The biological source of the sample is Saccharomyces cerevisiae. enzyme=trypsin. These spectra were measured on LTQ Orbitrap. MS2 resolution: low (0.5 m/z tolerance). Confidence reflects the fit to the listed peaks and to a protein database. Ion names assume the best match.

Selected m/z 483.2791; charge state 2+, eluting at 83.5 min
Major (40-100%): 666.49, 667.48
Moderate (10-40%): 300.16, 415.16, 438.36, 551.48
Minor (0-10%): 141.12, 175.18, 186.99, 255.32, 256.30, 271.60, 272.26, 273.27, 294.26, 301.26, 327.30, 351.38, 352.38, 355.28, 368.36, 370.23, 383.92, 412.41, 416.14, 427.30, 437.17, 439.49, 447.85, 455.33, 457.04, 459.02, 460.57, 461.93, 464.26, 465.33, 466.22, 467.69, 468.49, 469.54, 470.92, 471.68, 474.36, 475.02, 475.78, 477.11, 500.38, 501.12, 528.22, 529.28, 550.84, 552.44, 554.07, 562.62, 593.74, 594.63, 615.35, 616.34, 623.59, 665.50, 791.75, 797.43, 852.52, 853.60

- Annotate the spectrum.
  351.38 (y3 +GLR(+6.02)); 438.36 (y4 +S); 551.48 (y5 +I); 666.49 (y6 +D); 852.52 (y7 +W); 300.16 (b2 +IW); 415.16 (b3 +D); 528.22 (b4 +I); 272.26 (a2); 500.38 (a4); 474.36 (precursor-H2O²⁺); 352.38 (y3 iso1); 439.49 (y4 iso1); 552.44 (y5 iso1); 667.48 (y6 iso1)

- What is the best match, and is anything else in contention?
  * IWDISGLR(+6.02) (confidence 0.99)

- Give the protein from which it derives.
  Coatomer subunit alpha (COP1, P53622), residues 163 to 170.